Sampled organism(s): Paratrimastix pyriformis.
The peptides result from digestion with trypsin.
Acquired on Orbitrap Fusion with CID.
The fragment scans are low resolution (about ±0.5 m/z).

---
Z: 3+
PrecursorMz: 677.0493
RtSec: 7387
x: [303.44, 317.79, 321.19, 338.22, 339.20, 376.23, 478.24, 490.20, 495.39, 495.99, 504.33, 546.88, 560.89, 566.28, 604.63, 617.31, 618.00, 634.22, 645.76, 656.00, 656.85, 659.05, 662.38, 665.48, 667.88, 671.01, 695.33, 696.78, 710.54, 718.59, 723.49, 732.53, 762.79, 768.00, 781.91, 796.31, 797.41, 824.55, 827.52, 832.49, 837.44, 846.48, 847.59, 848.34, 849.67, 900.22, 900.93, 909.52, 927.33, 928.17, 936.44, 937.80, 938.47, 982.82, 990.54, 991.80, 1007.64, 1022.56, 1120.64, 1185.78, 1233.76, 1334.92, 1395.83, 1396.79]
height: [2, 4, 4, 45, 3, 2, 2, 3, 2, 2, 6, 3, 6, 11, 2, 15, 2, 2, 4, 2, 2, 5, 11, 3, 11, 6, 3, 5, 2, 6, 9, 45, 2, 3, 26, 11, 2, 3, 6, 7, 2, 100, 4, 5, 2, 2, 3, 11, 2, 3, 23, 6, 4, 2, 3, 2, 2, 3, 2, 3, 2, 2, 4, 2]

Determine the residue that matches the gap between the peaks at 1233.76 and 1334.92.
Observed difference: 101.16. Matching residue: threonine (T). Residue mass: 101.05.

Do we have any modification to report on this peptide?
Yep: a TMT 6/10/11-plex tag on the N-terminus.

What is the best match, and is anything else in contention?
[TMT6plex]-TFRPIYILTEVEYR
Probability: 0.99

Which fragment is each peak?
  317.79 b3++
  321.19 y2-NH3
  338.22 y2
  504.33 b6++
  560.89 b7++
  566.28 y4
  617.31 b8++ or b3-NH3
  659.05 b9-H2O++
  667.88 b9++
  695.33 y5
  723.49 b10-H2O++
  732.53 b10++
  781.91 b11++
  796.31 y6
  797.41 y6 iso1
  827.52 b5-NH3
  846.48 b12++
  909.52 y7
  928.17 b13++
  990.54 b6-NH3
  1007.64 b6
  1022.56 y8
  1120.64 b7
  1185.78 y9
  1233.76 b8
  1334.92 b9
  1395.83 y11
  1396.79 y11 iso1

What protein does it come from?
Translocon-associated protein subunit beta (PAPYR_460, A0ABQ8UXJ0), residues 152 to 165.